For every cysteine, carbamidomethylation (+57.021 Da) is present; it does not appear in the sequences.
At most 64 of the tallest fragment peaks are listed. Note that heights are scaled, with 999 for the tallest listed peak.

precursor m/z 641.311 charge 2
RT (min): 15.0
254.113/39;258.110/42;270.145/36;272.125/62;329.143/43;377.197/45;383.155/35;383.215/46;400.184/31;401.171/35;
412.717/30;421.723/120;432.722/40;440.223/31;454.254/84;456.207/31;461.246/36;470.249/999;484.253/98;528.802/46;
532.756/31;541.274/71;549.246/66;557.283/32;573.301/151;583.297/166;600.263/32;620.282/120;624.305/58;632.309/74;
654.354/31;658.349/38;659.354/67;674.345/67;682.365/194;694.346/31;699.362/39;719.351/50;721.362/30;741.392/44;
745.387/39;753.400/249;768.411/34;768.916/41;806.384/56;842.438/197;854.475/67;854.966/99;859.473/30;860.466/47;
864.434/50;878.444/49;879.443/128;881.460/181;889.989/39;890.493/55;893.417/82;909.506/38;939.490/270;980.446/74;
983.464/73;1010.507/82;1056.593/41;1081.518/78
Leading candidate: LSTSSSVAGDAMR - 90%
Modifications: none
Formula: C50H88N16O21S
Explained intensity: 10%
Bond coverage: 7 of 12
Taxon: Myxococcus xanthus
Observed mass: 1280.607 Da
Residues the ladder does not order: L1-T3, G9-D10, A11-R13
Peak assignments: y3 377.197, y5 549.246, y6 620.282, y7 719.351, y8 806.384, y9 893.417, y10 980.446, precursor-H2O(2+) 632.309

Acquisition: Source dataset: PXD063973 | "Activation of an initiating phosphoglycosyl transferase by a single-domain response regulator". Source organism: Myxococcus xanthus DK 1622. Conditions of this sample: strain: DK1622 background; material: cells. Cleavage enzyme: trypsin. Measured on Orbitrap Exploris 480 (HCD).